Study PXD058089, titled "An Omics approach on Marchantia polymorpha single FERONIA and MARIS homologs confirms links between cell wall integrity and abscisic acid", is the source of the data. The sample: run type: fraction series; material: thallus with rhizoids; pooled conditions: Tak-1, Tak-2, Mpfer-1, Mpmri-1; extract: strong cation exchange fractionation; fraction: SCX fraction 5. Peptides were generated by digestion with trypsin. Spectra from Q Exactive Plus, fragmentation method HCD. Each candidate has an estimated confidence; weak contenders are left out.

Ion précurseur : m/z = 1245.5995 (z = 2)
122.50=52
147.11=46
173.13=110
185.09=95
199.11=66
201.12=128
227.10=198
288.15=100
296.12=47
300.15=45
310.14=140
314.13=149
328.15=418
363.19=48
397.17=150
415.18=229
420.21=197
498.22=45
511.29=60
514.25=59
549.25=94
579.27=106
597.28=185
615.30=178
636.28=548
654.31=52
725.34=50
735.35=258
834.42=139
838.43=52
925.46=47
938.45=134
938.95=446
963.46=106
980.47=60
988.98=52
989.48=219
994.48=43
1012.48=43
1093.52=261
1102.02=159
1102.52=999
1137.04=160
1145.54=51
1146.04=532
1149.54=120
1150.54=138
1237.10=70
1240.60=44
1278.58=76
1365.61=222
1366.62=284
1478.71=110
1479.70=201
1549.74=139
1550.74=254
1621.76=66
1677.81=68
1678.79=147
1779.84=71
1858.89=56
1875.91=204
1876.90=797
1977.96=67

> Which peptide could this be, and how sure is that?
TVSPETPTGAALSEWEVVSEGSEK (prob. 99%)

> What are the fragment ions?
y1 = 147.11, a2 = 173.13, internal SP = 185.09, internal TP = 199.11, b2 = 201.12, internal PE = 227.10, b3 = 288.15, internal SPE-H2O = 296.12, internal TPT = 300.15, internal PET-H2O = 310.14, internal SPE = 314.13, internal PET = 328.15, y3 = 363.19, internal SPET = 415.18, y4 = 420.21, internal PTGAAL = 511.29, b5 = 514.25, y5 = 549.25, b6-H2O = 597.28, b6 = 615.30, y6 = 636.28, y7 = 735.35, y8 = 834.42, y18^2 = 938.45, y9 = 963.46, y19-NH3^2 = 980.47, y19^2 = 988.98, b11-H2O = 994.48, y21-NH3^2 = 1093.52, y21^2 = 1102.02, y22^2 = 1145.54, y10 = 1149.54, y10+i = 1150.54, y11 = 1278.58, y12 = 1365.61, y12+i = 1366.62, y13 = 1478.71, y14 = 1549.74, y14+i = 1550.74, y18 = 1875.91

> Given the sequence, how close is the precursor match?
Referenced to the computed m/z of 1245.5977, the error is +1.4 ppm.

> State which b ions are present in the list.
b2, b3, b5 and b6.